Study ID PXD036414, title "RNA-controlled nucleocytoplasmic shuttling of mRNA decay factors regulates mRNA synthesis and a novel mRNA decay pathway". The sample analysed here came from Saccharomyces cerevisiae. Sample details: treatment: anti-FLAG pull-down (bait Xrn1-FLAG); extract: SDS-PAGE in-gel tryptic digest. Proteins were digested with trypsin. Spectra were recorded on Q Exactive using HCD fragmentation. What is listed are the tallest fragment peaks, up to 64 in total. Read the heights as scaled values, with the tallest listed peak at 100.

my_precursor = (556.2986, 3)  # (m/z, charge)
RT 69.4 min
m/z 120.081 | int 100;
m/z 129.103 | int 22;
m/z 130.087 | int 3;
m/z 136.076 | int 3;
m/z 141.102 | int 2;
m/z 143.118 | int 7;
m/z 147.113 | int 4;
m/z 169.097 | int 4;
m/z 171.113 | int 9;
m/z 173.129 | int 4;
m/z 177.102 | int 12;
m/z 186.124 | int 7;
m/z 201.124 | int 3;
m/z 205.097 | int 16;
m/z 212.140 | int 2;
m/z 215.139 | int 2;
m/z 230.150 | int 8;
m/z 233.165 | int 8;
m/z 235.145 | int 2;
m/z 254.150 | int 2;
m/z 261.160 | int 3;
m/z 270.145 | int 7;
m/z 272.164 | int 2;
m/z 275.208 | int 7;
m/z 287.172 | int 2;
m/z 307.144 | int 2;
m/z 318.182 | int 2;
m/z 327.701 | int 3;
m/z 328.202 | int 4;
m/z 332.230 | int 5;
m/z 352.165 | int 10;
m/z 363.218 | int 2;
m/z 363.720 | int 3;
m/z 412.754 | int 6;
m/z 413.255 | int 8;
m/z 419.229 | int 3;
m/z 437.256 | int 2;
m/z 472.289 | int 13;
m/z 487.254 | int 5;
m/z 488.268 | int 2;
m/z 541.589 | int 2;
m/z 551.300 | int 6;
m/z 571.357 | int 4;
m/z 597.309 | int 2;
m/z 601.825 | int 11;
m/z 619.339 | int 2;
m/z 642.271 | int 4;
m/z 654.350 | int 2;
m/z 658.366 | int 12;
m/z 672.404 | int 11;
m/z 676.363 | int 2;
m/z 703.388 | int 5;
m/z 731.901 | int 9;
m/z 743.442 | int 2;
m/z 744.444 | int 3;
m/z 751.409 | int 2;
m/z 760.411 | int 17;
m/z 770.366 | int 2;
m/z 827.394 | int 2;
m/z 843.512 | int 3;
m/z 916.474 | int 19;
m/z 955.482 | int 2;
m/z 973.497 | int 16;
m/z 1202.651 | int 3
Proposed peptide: FGFITKPAETQDK[Carbamidomethyl]K
Match confidence: 45%
Runners-up: FGFITKPAETQD[Carbamidomethyl]KK 20%; FGFITKPAE[Carbamidomethyl]TQDKK 5%
The site of the modification is ambiguous.
Observed mass: 1665.874 Da
Interpreted peaks (first sequence): y1 147.113, y2 332.230, y5 676.363, y8 973.497, y8 2+ 487.254, y9 2+ 551.300, y10 1202.651, y10 2+ 601.825, y11 2+ 658.366, y12 2+ 731.901, y12 3+ 488.268, y13 2+ 760.411, b2 205.097, b3 352.165, y1-H2O 129.103, y1-NH3 130.087, y8-H2O 955.482, y13-H2O 2+ 751.409, a2 177.102, internal PA-CO 141.102, internal PA 169.097, internal TK-H2O 212.140, internal IT 215.139, internal TK 230.150, internal FI-CO 233.165, internal FI 261.160, internal GFI 318.182, internal GFIT 419.229, internal PAETQD 642.271, imm. F 120.081